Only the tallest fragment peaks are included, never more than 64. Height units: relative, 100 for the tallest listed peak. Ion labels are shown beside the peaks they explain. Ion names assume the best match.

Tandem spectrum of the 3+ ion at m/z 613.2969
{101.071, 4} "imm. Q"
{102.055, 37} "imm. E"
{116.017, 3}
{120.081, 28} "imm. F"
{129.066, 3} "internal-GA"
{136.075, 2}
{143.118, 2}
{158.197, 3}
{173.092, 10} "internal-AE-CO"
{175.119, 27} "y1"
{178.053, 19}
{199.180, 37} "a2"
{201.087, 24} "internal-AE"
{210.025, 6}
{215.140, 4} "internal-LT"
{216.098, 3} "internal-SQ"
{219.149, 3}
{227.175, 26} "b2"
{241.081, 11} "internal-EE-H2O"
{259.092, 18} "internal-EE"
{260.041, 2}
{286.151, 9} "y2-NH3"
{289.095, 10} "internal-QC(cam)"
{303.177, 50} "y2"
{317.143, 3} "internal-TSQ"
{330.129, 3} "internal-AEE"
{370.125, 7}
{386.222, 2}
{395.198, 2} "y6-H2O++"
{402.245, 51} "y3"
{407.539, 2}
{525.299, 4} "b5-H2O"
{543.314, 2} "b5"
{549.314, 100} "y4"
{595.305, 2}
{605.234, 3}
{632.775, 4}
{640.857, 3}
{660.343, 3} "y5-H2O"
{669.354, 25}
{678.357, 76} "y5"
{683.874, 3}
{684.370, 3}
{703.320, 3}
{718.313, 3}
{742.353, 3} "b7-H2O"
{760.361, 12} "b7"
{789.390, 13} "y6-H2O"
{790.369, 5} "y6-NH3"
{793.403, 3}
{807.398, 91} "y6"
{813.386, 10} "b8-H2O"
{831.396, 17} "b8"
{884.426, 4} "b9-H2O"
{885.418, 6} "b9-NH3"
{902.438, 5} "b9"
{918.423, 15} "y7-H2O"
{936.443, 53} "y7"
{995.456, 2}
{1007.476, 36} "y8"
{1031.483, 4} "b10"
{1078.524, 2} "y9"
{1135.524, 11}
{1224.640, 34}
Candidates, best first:
#1 LLTSQC(cam)GAAEEEFVQR - 0.99
Modified residues: carbamidomethylation on C6 | Theoretical neutral mass: 1836.8676 Da | Precursor mass error: +0.7 ppm | Intensity explained: 85% | Bond coverage: 11 of 15 | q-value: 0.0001 | Organism: Homo sapiens | Order not fixed by the main ion series: T3-Q5, C6-G7

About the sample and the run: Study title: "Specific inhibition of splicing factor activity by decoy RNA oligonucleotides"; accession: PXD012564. organism=Homo sapiens. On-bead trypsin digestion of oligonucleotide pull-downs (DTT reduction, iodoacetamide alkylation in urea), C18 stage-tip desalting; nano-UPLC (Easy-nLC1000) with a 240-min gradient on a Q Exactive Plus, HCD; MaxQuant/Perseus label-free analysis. Sample details: strain: HEK293; material: nuclear extract; extract: biotinylated RNA oligonucleotide pull-down. The sample was digested using trypsin. Charge deconvolution was applied to those fragments whose charge was readable.